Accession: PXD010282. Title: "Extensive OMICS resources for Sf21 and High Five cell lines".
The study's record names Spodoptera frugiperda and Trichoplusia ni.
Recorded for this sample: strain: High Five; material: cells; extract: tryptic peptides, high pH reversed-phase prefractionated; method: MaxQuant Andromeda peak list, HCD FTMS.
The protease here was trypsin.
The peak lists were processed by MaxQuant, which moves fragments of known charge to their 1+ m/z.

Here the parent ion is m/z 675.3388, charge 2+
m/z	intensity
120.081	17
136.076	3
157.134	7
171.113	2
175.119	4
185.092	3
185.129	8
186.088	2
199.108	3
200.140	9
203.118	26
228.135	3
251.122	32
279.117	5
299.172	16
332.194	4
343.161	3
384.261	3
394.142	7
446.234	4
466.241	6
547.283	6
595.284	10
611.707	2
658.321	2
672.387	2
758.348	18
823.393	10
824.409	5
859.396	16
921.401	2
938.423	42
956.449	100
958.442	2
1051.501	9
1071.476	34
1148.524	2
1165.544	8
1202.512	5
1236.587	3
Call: LANIDFETNQGK (confidence 0.99)
Mods: none
Elemental formula: C58H92N16O21
Error: +0.6 ppm
Backbone bonds with an ion: 8 of 11
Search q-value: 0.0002
Measured neutral mass: 1348.663 Da
Explained peaks:
120.081	17	immonium F
136.076	3	unassigned
157.134	7	a2+
171.113	2	unassigned
175.119	4	unassigned
185.092	3	unassigned
185.129	8	b2+
186.088	2	unassigned
199.108	3	unassigned
200.140	9	unassigned
203.118	26	unassigned
228.135	3	unassigned
251.122	32	unassigned
279.117	5	unassigned
299.172	16	b3+
332.194	4	y3+
343.161	3	int NID
384.261	3	unassigned
394.142	7	unassigned
446.234	4	y4+
466.241	6	unassigned
547.283	6	y5+
595.284	10	unassigned
611.707	2	unassigned
658.321	2	y6-H2O+
672.387	2	unassigned
758.348	18	unassigned
823.393	10	y7+
824.409	5	unassigned
859.396	16	unassigned
921.401	2	y8-NH3+
938.423	42	y8+
956.449	100	unassigned
958.442	2	unassigned
1051.501	9	y9+
1071.476	34	unassigned
1148.524	2	y10-NH3+
1165.544	8	y10+
1202.512	5	unassigned
1236.587	3	y11+